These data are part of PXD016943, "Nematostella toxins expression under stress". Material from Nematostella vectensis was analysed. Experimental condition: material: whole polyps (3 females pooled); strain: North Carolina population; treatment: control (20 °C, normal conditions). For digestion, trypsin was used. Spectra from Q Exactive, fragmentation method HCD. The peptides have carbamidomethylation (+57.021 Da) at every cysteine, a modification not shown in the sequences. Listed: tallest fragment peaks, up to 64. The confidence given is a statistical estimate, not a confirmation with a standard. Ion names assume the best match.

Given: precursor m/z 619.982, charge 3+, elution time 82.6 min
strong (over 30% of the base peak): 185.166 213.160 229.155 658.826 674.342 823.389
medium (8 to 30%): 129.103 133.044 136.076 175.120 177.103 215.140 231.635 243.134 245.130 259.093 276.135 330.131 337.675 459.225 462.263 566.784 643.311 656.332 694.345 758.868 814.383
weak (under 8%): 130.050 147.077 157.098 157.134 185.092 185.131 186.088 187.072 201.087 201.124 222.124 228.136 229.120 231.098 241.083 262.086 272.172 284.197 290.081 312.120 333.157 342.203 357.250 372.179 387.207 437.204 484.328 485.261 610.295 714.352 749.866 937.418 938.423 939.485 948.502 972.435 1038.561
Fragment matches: {"175.120": "y1", "462.263": "y3", "231.635": "y3++", "674.342": "y5", "337.675": "y5++", "566.784": "y9++", "610.295": "y10++", "658.826": "y11++", "694.345": "y12++", "758.868": "y13++", "823.389": "y14++", "213.160": "b2", "342.203": "b3", "656.332": "y5-H2O", "749.866": "y13-H2O++", "814.383": "y14-H2O++", "185.166": "a2", "157.098": "PS-CO internal", "185.092": "PS internal", "201.087": "EA internal", "215.140": "IE-CO internal", "231.098": "EE-CO internal", "241.083": "EE-H2O internal", "243.134": "IE internal", "245.130": "PF internal", "259.093": "EE internal", "312.120": "EEA-H2O internal", "330.131": "EEA internal", "372.179": "IEE internal", "459.225": "PFVD internal", "643.311": "PSPFVD internal"}
Peptide call: VIEEAPSPFVDPDMRR, probability 99%
Elemental formula: C81H128N22O26S; Theoretical neutral mass: 1856.9091 Da; Bonds covered: 9 of 15; Precursor neutral mass: 1856.924 Da; Residues whose order the peaks leave open: V1-I2, P8-D11, P12-D13, M14-R15